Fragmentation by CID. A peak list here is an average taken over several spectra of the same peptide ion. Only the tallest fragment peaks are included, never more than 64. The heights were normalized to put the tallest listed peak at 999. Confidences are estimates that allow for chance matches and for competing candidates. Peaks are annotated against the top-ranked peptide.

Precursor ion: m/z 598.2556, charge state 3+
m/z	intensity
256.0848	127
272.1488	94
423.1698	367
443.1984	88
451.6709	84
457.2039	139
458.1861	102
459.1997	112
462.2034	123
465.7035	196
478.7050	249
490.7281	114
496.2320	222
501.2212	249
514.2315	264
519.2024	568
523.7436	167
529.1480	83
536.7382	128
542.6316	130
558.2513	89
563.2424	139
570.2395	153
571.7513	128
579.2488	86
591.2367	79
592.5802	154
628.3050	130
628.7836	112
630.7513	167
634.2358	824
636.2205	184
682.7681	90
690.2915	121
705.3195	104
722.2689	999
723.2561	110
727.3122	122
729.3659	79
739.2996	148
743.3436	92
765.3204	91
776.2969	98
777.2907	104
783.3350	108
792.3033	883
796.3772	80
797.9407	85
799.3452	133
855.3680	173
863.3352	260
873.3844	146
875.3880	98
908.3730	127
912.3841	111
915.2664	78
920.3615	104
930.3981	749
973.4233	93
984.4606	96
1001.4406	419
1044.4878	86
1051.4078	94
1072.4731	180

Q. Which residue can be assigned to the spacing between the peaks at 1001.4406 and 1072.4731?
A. Spacing 71.0325 -> alanine (A), residue mass 71.0371.

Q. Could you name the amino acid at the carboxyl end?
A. It is arginine (R).

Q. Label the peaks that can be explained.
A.
m/z 634.2358: y6
m/z 792.3033: y8 +AS
m/z 863.3352: y9 +A
m/z 920.3615: y10 +G
m/z 443.1984: b4
m/z 514.2315: b5 +A
m/z 873.3844: b8 +PDF
m/z 930.3981: b9 +G
m/z 465.7035: b9++
m/z 1001.4406: b10 +A
m/z 501.2212: b10++
m/z 1072.4731: b11 +A
m/z 536.7382: b11++
m/z 423.1698: y9-H2O++
m/z 855.3680: b8-H2O
m/z 912.3841: b9-H2O
m/z 1044.4878: a11
m/z 592.5802: parent-NH3+++

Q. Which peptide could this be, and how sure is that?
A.
  FGTHAPDFGAASDGDGDR 99%

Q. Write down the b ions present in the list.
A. b4, b5, b8, b9, b10 and b11.

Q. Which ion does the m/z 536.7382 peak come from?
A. The identity of the m/z 536.7382 peak is b11++: the first 11 residues (FGTHAPDFGAA), charge 2+.

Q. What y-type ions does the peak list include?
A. y6, y8, y9 and y10.